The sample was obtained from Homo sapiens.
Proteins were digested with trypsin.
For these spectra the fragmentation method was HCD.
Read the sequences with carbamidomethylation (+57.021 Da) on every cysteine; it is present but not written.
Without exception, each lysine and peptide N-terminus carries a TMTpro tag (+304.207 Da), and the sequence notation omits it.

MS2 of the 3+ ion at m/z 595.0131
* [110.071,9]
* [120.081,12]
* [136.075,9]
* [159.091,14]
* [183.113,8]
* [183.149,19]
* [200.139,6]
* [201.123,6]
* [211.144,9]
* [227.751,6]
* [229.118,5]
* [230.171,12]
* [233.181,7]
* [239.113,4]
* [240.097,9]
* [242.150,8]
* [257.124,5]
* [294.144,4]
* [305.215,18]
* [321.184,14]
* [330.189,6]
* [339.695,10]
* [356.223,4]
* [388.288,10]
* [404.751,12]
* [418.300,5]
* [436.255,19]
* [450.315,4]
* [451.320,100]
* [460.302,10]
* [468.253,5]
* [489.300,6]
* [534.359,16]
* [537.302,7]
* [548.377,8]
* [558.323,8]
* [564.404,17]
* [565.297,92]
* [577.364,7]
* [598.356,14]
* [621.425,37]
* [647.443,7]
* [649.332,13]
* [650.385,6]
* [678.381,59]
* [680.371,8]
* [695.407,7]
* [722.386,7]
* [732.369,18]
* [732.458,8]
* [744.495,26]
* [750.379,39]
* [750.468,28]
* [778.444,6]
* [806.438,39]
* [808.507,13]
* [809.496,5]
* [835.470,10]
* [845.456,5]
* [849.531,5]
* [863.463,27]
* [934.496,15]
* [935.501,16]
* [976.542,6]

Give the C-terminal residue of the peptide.
Lysine (K).

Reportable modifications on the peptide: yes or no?
None.

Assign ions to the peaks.
y1 451.32, y2 564.40, y3 621.43, y4 750.47, y5 849.53, y6++ 489.30, b1 436.26, b2 565.30, b3 678.38, b4 806.44, b5 934.50, y4-H2O 732.46, a2 537.30, a3 650.39, a4 778.44, internal-VE-CO 201.12, internal-VE 229.12, internal-LQ 242.15, internal-QQ 257.12, tag ion 305.22, b5 M+1 935.50

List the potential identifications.
1. MELQQVEGLK [0.99]

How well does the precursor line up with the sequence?
Taking 595.0142 as the calculated m/z, the error equals -1.8 ppm.